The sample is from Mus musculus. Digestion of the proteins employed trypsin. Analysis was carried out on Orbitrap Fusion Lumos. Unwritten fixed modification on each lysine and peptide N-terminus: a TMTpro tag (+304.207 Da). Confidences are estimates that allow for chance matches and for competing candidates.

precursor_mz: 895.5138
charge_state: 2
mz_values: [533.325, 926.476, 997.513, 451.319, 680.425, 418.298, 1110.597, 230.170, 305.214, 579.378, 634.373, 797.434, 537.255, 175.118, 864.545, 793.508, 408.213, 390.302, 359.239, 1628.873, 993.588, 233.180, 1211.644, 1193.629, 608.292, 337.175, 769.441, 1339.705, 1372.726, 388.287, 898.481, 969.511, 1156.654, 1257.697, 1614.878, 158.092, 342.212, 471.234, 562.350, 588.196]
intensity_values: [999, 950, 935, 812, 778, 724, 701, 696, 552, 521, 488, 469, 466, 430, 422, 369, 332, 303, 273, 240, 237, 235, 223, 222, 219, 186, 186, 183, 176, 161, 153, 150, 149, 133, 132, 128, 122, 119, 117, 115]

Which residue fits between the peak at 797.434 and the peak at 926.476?
The residue mass of glutamate (E) is 129.043, which matches the gap of 129.042.

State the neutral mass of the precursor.
The neutral mass is 1789.013 Da, from (m/z − 1.00728) × 2.

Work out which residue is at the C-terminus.
K, lysine.

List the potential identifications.
LDTYEALTQK [very high, 99%]

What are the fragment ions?
  533.325 b2
  926.476 b5
  997.513 b6
  451.319 y1
  680.425 y3
  418.298 b1
  1110.597 b7
  305.214 cleaved tag
  579.378 y2
  634.373 b3
  797.434 b4
  864.545 y5
  793.508 y4
  390.302 a1
  993.588 y6
  1211.644 b8
  1193.629 b8-H2O
  769.441 a4
  1339.705 b9
  1372.726 y9
  898.481 a5
  1156.654 y7
  1257.697 y8
  562.350 y2-NH3